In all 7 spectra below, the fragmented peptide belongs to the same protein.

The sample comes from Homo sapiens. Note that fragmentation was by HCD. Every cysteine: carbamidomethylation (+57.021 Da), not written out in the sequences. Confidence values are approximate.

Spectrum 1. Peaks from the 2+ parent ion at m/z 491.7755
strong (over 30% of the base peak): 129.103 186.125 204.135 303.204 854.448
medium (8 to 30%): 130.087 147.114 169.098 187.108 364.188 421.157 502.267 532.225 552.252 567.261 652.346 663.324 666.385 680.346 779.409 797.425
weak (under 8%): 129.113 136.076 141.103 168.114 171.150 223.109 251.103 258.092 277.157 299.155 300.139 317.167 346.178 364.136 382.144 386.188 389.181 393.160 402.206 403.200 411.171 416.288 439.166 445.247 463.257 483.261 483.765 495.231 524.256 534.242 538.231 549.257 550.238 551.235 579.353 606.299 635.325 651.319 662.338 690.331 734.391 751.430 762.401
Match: KGMSYIVGK
Match confidence: confident, 99%
Peak identities: {"y(1)-H2O": 129.103, "y(1)-NH3": 130.087, "immonium Y": 136.076, "y(1)": 147.114, "b(2)-H2O": 168.114, "b(2)-NH3": 169.098, "b(2)": 186.125, "y(2)-NH3": 187.108, "y(2)": 204.135, "int SY-CO": 223.109, "int SY": 251.103, "int YI": 277.157, "b(3)-H2O": 299.155, "b(3)-NH3": 300.139, "y(3)": 303.204, "b(3)": 317.167, "int SYI-H2O": 346.178, "int MSY-H2O": 364.136, "int SYI": 364.188, "int MSY": 382.144, "b(4)-H2O": 386.188, "y(4)": 416.288, "int GMSY": 439.166, "int SYIV": 463.257, "parent-NH3 2+": 483.261, "parent-NH3 2+ isotope": 483.765, "int MSYI": 495.231, "b(5)-H2O": 549.257, "b(5)-NH3": 550.238, "b(5)": 567.261, "y(5)": 579.353, "b(6)-H2O": 662.338, "b(6)-NH3": 663.324, "y(6)": 666.385, "b(6)": 680.346, "b(7)": 779.409, "y(7)": 797.425, "y(8)": 854.448}

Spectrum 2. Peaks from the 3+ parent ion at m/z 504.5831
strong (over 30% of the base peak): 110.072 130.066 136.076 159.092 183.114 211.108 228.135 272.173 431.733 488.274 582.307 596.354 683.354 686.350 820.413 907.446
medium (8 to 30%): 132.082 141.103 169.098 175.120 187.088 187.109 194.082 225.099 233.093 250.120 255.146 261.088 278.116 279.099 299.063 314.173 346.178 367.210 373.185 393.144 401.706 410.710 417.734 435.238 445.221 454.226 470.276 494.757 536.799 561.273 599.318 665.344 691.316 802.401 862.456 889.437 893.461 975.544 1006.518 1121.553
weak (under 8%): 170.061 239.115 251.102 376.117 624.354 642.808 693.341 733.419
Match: LNYDVSHTFYPR
Match confidence: confident, 99%
Peak identities: {"immonium H": 110.072, "immonium Y": 136.076, "int VS-H2O": 169.098, "y(1)": 175.120, "int VS": 187.109, "b(2)-NH3": 211.108, "int SH": 225.099, "b(2)": 228.135, "int HT": 239.115, "int NY-CO": 250.120, "int YD-CO": 251.102, "y(2)-NH3": 255.146, "y(2)": 272.173, "int NY": 278.116, "int YD": 279.099, "b(3)-H2O": 373.185, "int NYD": 393.144, "y(6)-H2O 2+": 401.706, "y(6) 2+": 410.710, "y(3)": 435.238, "y(7)-H2O 2+": 445.221, "y(7) 2+": 454.226, "y(8)-H2O 2+": 494.757, "y(9) 2+": 561.273, "y(4)": 582.307, "y(10) 2+": 642.808, "y(5)-H2O": 665.344, "y(5)": 683.354, "y(11)-NH3 2+": 691.316, "y(6)-H2O": 802.401, "y(6)": 820.413, "y(7)-H2O": 889.437, "y(7)": 907.446, "y(8)": 1006.518}

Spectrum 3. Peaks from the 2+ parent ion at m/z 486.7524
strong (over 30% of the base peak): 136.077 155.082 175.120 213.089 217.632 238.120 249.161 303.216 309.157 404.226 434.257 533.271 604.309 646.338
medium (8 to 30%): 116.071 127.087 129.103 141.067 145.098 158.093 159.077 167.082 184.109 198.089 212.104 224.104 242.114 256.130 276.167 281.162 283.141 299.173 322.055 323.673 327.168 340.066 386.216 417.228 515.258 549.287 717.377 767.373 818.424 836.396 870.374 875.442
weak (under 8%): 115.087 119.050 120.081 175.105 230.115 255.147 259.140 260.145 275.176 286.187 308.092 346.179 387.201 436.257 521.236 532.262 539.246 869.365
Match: PGTAPDMKR
Match confidence: confident, 99%
Peak identities: {"a(2)": 127.087, "int GT-H2O": 141.067, "b(2)": 155.082, "y(1)-NH3": 158.093, "int GT": 159.077, "y(1)": 175.120, "int GTA-H2O": 212.104, "int PD": 213.089, "int GTA": 230.115, "b(3)-H2O": 238.120, "b(3)": 256.130, "int MK": 260.145, "y(2)-NH3": 286.187, "a(4)": 299.173, "y(2)": 303.216, "b(4)-H2O": 309.157, "y(5) 2+": 323.673, "b(4)": 327.168, "y(3)-NH3": 417.228, "y(3)": 434.257, "b(6)-H2O": 521.236, "y(4)-NH3": 532.262, "b(6)": 539.246, "y(4)": 549.287, "y(5)": 646.338, "y(6)": 717.377, "y(7)": 818.424, "y(8)": 875.442}

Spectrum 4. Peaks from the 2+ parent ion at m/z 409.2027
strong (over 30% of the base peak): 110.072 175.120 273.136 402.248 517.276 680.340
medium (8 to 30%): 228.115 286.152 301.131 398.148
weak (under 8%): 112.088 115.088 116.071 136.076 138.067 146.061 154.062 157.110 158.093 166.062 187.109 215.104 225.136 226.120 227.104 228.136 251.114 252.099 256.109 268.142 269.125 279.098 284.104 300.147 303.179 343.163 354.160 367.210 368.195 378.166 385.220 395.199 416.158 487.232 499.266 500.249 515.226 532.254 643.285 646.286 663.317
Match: HYDVQR
Match confidence: confident, 99%
Peak identities: {"immonium H": 110.072, "immonium R-NH3": 112.088, "immonium Y": 136.076, "y(1)-H2O": 157.110, "y(1)-NH3": 158.093, "y(1)": 175.120, "int DV-CO": 187.109, "int DV": 215.104, "int VQ": 228.136, "a(2)": 273.136, "int YD": 279.098, "y(2)-NH3": 286.152, "b(2)": 301.131, "y(2)": 303.179, "int DVQ": 343.163, "int YDV": 378.166, "y(3)-NH3": 385.220, "b(3)-H2O": 398.148, "y(3)": 402.248, "b(3)": 416.158, "a(4)": 487.232, "y(4)-H2O": 499.266, "y(4)-NH3": 500.249, "b(4)": 515.226, "y(4)": 517.276, "b(5)": 643.285, "y(5)-NH3": 663.317, "y(5)": 680.340}

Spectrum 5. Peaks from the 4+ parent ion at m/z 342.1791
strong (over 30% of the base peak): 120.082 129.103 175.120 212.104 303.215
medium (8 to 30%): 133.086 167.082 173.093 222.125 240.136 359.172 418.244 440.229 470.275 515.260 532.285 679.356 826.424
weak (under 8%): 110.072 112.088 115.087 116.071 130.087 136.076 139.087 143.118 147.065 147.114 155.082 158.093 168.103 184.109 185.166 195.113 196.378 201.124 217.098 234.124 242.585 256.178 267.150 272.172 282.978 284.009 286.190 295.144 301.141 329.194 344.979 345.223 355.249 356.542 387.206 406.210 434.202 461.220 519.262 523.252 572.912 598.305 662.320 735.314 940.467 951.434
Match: AEKPNFFNDKR
Match confidence: confident, 99%
Peak identities: {"immonium R-NH3": 112.088, "immonium F": 120.082, "y(1)-NH3": 158.093, "a(2)": 173.093, "y(1)": 175.120, "int PN-CO": 184.109, "int PN": 212.104, "int FF-CO": 267.150, "y(2)-NH3": 286.190, "int FF": 295.144, "y(2)": 303.215, "int PNF": 359.172, "y(3)": 418.244, "y(4)-NH3": 515.260, "y(8) 2+": 519.262, "b(5)-NH3": 523.252, "y(4)": 532.285, "y(5)": 679.356, "int PNFFND": 735.314, "y(6)": 826.424, "y(7)": 940.467}

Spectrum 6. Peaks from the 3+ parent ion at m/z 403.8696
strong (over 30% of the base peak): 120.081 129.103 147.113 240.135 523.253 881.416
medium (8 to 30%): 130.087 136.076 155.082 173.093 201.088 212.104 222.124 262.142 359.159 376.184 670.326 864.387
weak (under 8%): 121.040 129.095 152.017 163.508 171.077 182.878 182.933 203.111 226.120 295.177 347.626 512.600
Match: AEKPNFFNDK
Match confidence: confident, 99%
Peak identities: {"immonium F": 120.081, "y(1)-H2O": 129.103, "y(1)-NH3": 130.087, "y(1)": 147.113, "a(2)": 173.093, "b(2)": 201.088, "int PN": 212.104, "y(2)": 262.142, "y(3)-NH3": 359.159, "y(3)": 376.184, "y(4)": 523.253, "y(5)": 670.326, "y(7)-NH3": 864.387, "y(7)": 881.416}

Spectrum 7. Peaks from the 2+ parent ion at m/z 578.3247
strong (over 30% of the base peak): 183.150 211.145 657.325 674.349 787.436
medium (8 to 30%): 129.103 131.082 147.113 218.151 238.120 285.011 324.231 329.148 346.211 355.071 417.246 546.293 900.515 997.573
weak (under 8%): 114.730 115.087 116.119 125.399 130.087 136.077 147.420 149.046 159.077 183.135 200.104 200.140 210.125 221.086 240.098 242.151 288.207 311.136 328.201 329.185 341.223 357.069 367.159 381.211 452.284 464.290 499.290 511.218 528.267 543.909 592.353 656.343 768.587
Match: GTPLLQEAQAK
Match confidence: confident, 99%
Peak identities: {"y(1)-H2O": 129.103, "y(1)-NH3": 130.087, "a(2)": 131.082, "y(1)": 147.113, "b(2)": 159.077, "int PL-CO": 183.150, "int AQ": 200.104, "y(2)-H2O": 200.140, "int PL": 211.145, "y(2)": 218.151, "b(3)-H2O": 238.120, "int LQ": 242.151, "int QEA-H2O": 311.136, "int PLL": 324.231, "y(3)-H2O": 328.201, "int QEA": 329.148, "y(3)-NH3": 329.185, "y(3)": 346.211, "y(4)": 417.246, "b(5)-H2O": 464.290, "y(9) 2+": 499.290, "y(5)": 546.293, "b(6)-H2O": 592.353, "y(6)-H2O": 656.343, "y(6)-NH3": 657.325, "y(6)": 674.349, "y(7)": 787.436, "y(8)": 900.515, "y(9)": 997.573}

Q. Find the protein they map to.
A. 5'-nucleotidase domain-containing protein 3 (NT5DC3, Q86UY8).

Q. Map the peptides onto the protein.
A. PGTAPDMKR (47-55), HYDVQR (151-156), KGMSYIVGK (308-316), AEKPNFFNDK (329-338), AEKPNFFNDKR (329-339), LNYDVSHTFYPR (508-519), GTPLLQEAQAK (538-548).

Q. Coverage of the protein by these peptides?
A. The sequence coverage is 58 of 548 residues, equal to 11%.